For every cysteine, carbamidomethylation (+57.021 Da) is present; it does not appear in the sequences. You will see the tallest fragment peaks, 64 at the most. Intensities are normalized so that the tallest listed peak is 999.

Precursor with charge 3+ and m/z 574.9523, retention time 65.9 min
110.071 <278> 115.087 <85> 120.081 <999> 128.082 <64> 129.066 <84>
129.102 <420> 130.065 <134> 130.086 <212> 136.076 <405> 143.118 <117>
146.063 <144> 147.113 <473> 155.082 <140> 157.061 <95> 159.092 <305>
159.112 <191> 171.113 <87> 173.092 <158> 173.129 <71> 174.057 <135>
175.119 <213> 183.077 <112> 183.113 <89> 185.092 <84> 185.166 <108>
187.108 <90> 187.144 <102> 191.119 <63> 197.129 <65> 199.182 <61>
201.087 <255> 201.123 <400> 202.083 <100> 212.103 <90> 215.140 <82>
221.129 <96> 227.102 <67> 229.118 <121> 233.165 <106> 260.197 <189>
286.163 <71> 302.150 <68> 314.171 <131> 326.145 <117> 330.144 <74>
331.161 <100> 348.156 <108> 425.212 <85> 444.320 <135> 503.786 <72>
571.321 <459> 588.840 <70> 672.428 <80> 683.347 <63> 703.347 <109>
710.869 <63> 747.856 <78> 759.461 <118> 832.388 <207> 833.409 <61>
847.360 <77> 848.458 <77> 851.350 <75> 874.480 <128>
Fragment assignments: y1+ = 147.113, y2+ = 260.197, y9++ = 503.786, y11++ = 588.840, y13++ = 710.869, b1+ = 174.057, y1-H2O+ = 129.102, y1-NH3+ = 130.086, a1+ = 146.063, imm(F) = 120.081
Interpretation: [+42.0106]-MEDEAVLDRGASFLK, fairly high
Error: +3.3 ppm
Neutral mass: 1721.835 Da
Order not shown by the fragments: D3-E4, A5-V6, L7-F13
Apparently also in the isolation window: EAFLNTEDKGDSLDSVEALIK/4 at m/z 574.29, with b2+ = 201.087, b3+ = 348.156, y4+ = 444.320, y6+ = 672.428, y7+ = 759.461, y8+ = 874.480

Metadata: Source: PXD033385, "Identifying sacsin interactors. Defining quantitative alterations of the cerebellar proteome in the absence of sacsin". The study's record names Homo sapiens and Mus musculus. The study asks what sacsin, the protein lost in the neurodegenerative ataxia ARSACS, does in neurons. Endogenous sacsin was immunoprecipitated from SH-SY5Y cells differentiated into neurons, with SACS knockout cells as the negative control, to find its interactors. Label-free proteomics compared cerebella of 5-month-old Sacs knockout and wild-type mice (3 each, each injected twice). The sample: strain: C57BL/6; material: cerebellum; genotype: wild type; extract: whole tissue lysate (8 M urea); method: Orbitrap Exploris 480. Digestion was done with trypsin. Fragment ions were generated by HCD.